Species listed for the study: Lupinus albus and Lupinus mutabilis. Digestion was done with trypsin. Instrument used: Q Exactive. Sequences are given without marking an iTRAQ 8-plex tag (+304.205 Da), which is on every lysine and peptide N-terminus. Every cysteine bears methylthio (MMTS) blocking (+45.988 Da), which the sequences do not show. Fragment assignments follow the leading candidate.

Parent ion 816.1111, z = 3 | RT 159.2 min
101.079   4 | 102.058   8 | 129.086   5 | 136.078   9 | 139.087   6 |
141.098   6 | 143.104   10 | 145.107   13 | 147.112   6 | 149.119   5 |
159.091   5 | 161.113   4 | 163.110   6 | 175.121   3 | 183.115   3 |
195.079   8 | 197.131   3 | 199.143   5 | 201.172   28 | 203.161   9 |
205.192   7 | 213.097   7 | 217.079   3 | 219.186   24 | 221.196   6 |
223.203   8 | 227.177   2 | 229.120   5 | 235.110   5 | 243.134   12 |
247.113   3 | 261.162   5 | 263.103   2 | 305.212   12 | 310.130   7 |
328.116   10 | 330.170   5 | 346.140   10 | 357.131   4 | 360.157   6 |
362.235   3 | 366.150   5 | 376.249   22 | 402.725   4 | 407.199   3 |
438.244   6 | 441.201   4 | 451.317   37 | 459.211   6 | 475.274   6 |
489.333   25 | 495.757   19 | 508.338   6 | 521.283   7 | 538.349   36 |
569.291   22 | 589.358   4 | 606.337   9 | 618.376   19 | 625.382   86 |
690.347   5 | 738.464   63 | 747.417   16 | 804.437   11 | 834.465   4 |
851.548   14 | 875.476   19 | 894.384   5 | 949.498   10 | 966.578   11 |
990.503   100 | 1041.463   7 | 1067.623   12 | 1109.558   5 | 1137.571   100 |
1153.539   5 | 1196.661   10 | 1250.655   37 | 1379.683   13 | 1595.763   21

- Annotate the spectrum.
  - 451.317: y(1)
- 538.349: y(2)
- 625.382: y(3)
- 738.464: y(4)
- 851.548: y(5)
- 966.578: y(6)
- 1067.623: y(7)
- 1196.661: y(8)
- 376.249: b(1)
- 489.333: b(2)
- 618.376: b(3)
- 747.417: b(4)
- 804.437: b(5)
- 875.476: b(6)
- 990.503: b(7)
- 1137.571: b(8)
- 1250.655: b(9)
- 1595.763: b(12)
- 261.162: y(2)-17^2
- 475.274: y(6)-17^2
- 217.079: TD internal
- 243.134: IE internal
- 263.103: DF internal
- 305.212: whole tag

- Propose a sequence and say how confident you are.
  AIEEGADFIETDILSSK [99%]

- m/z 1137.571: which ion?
  m/z 1137.571 is identified as b(8), representing the first 8 residues (AIEEGADF), charge 1+.

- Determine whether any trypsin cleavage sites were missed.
  Missed sites: 0.